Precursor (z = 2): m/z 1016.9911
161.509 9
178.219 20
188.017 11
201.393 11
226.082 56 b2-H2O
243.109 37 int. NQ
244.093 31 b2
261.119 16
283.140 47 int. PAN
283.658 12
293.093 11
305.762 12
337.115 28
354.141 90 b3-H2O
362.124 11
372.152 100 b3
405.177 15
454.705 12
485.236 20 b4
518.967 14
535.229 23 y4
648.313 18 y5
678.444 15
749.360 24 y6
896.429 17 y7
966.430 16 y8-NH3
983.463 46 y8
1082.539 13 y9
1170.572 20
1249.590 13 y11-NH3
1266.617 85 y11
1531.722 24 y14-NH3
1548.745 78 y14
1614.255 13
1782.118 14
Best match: ENQIPANPSVSFTLNNC[Carbamidomethyl]K, confident
Modified residues: carbamidomethylation on C17
Mass error: -0.4 ppm
Share of listed intensity explained: 75%
Protein's organism: Flavobacterium johnsoniae
Residues whose order the peaks leave open: E1-N2, P5-N7, P8-S9, N15-K18

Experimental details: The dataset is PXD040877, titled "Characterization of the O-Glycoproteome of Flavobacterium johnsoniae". Sample source (organism): Flavobacterium johnsoniae UW101. Sample details: strain: UW101; extract: SDS-PAGE gel bands, trypsin digest. Digestion: trypsin. The instrument was Orbitrap Fusion Lumos.